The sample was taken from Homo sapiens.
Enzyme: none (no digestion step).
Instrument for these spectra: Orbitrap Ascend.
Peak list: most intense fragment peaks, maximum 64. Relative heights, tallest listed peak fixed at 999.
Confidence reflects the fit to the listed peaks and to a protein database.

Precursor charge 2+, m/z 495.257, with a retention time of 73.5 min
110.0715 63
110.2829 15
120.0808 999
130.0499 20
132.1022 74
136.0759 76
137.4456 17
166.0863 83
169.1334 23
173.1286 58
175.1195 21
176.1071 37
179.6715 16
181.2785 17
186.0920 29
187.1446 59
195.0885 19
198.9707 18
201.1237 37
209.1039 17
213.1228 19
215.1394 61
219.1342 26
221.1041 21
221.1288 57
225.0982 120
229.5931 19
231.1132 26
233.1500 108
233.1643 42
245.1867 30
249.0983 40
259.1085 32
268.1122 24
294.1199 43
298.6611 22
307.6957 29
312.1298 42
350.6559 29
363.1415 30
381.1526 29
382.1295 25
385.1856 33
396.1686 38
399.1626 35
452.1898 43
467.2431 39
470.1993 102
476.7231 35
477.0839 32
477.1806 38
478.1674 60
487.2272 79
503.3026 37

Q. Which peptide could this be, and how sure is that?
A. SHSSAQFLI, firm

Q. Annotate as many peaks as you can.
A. 120.08 [immonium F], 225.10 [b2], 470.20 [b5], 132.10 [y1], 110.07 [immonium H], 452.19 [b5-H2O], 294.12 [b3-H2O], 312.13 [b3], 399.16 [b4], 245.19 [y2], 381.15 [b4-H2O]

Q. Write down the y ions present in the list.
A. y1 and y2.

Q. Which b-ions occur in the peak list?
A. b2, b3, b4 and b5.